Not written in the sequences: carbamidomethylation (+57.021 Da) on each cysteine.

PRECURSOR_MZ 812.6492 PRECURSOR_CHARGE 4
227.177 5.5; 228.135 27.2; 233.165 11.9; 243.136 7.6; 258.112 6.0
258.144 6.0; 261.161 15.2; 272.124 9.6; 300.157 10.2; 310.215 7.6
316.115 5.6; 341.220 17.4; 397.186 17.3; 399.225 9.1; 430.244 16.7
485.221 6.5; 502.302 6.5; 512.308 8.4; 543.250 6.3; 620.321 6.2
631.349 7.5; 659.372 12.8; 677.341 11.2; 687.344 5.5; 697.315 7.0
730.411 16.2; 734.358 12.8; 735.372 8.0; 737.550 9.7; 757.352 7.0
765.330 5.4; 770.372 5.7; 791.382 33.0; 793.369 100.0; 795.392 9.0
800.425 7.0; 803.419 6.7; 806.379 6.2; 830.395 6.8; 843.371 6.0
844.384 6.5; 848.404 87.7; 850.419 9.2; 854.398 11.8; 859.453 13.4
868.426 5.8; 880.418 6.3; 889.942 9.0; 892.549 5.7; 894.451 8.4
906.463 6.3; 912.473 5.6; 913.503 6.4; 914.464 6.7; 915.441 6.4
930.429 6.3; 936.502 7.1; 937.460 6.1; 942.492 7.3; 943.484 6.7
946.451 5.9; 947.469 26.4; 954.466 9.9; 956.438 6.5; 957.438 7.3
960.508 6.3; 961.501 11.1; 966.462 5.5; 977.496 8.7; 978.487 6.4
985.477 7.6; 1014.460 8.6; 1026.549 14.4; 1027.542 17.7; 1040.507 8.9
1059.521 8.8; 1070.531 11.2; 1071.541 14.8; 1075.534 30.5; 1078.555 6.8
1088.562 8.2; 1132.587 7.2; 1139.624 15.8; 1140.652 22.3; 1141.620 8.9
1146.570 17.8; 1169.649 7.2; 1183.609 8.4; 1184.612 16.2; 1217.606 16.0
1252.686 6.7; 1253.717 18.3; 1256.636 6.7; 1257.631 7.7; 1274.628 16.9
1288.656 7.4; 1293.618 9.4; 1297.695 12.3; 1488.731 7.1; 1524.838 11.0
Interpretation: FLLQEVETQEGLGDAEAEAAAGAVGGGGTSAWR
Conf.: 0.99
Modifications: none
Bond coverage: 19 of 32
Source protein: Zinc finger CCCH-type antiviral protein 1-like (ZC3HAV1L, Q96H79)
Species: Homo sapiens
Ions assigned: 620.321: y5 | 677.341: y6 | 734.358: y7 | 791.382: y8 | 848.404: y9 | 947.469: y10 | 1075.534: y12 | 1146.570: y13 | 1288.656: y15 | 1488.731: y17 | 261.161: b2 | 502.302: b4 | 631.349: b5 | 730.411: b6 | 859.453: b7 | 960.508: b8 | 1088.562: b9 | 1217.606: b10 | 1274.628: b11 | 830.395: y9-H2O | 930.429: y10-NH3 | 942.492: b8-H2O | 943.484: b8-NH3 | 1071.541: b9-NH3 | 1256.636: b11-H2O | 233.165: a2 | 228.135: GLG internal | 272.124: AEA internal | 300.157: EGL internal | 316.115: DAE internal
Another precursor seems to contribute: VLDALFPCVQGGTTAIPGAFGCGK, charge 3, m/z 812.75; its peaks: 399.225: b4 | 512.308: b5 | 793.369: y8 | 977.496: y10 | 1257.631: b12

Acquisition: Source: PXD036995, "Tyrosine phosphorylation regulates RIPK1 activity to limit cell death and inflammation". Organism of origin: Homo sapiens. Sample details: strain: HEK293T; material: cells; genotype: overexpression of Flag-tagged human RIPK1; treatment: anti-Flag pull-down of Flag-RIPK1; extract: anti-Flag immunoprecipitate, in-gel tryptic digest. The digest was prepared with trypsin. Tandem mass spectra were obtained on Orbitrap Fusion by means of HCD fragmentation.